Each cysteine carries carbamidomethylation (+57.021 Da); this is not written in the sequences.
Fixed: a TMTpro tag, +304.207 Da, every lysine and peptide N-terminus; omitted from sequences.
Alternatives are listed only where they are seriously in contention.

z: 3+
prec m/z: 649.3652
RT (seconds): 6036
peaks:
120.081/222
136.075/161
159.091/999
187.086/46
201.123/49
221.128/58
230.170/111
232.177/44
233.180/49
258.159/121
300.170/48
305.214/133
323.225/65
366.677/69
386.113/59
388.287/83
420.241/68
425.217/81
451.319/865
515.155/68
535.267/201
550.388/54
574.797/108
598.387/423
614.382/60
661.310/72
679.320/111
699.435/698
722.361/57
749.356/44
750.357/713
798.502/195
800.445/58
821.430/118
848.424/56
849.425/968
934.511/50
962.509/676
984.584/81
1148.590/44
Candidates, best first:
1. DDGSAVIWVTFK [99%]
Formula: C78[13C]14H142N16[15N]4O25 | Error: -3.5 ppm | Bonds covered: 10 of 11 | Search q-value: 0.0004 | Protein: Coactosin-like protein (COTL1, Q14019) | Location: 19-30 | Stretches of unproven order: G3-S4
Identified fragments: 451.319 -> y1 | 598.387 -> y2 | 699.435 -> y3 | 798.502 -> y4 | 984.584 -> y5 | 420.241 -> b1 | 535.267 -> b2 | 679.320 -> b4 | 750.357 -> b5 | 849.425 -> b6 | 962.509 -> b7 | 1148.590 -> b8 | 661.310 -> b4-18 | 722.361 -> a5 | 821.430 -> a6 | 934.511 -> a7 | 201.123 -> internal VT | 300.170 -> internal IW | 120.081 -> imm(F) | 159.091 -> imm(W) | 305.214 -> tag ion

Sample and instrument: The sample originates from Homo sapiens. Protein cleavage by trypsin. Precursors were fragmented using HCD; instrument: Orbitrap Exploris 480.